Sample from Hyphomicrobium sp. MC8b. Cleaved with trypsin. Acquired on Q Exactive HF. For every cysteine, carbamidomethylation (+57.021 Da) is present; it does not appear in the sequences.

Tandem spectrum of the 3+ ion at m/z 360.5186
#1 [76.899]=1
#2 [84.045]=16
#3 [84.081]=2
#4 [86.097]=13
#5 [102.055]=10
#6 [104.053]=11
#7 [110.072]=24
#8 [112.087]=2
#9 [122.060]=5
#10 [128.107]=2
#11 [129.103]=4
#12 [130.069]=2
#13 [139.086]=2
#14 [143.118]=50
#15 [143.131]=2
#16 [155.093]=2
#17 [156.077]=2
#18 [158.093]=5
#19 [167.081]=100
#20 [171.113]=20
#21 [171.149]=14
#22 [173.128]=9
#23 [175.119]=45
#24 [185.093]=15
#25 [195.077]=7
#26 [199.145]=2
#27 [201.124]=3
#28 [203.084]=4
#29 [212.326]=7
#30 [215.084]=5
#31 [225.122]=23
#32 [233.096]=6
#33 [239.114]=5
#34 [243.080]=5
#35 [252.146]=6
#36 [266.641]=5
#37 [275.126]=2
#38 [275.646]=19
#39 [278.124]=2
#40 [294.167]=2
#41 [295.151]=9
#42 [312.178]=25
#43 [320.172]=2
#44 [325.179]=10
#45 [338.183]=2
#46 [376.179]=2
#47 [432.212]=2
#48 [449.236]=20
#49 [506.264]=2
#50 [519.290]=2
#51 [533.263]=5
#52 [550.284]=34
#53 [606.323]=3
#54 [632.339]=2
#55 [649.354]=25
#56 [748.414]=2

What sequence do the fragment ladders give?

The precursor sits at m/z 360.5186 with charge 3+, so the neutral mass is 1078.534 Da.

Here is the y series, read from the C-terminus and starting from water plus a proton (19.018):
y1 175.119: +156.101 = R
y2 312.178: +137.059 = H
y3 449.236: +137.058 = H
y4 550.284: +101.048 = T
y5 649.354: +99.070 = V
y6 748.414: +99.060 = V
Difference between MH+ and the last y ion: 331.13 = residues left unassigned

These singly charged ions give only part of the sequence: [gap 331.13]VVTHHR.

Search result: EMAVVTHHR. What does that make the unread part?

331.13: EMA, 331.120 by calculation
Peptide mass: 1078.534 Da (calculated).

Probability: 0.99
Matched peaks:
- y1, 175.119
- y2, 312.178
- y3, 449.236
- y3^2, 225.122
- y4, 550.284
- y4^2, 275.646
- y5, 649.354
- y5^2, 325.179
- y6, 748.414
- y1-NH3, 158.093
- y2-H2O, 294.167
- y2-NH3, 295.151
- y3-NH3, 432.212
- y4-NH3, 533.263
- y4-H2O^2, 266.641
- b2-H2O, 243.080
- a1, 102.055
- a2, 233.096
- internal-AV-CO, 143.118
- internal-AV, 171.113
- internal-VV-CO, 171.149
- internal-VT-CO, 173.128
- internal-VV, 199.145
- internal-VT, 201.124
- internal-MA, 203.084
- internal-TH, 239.114
- internal-HH, 275.126
- internal-VTH-H2O, 320.172
- internal-VTH, 338.183
- E-H2O immonium, 84.045
- M immonium, 104.053
- H immonium, 110.072
- R-NH3 immonium, 112.087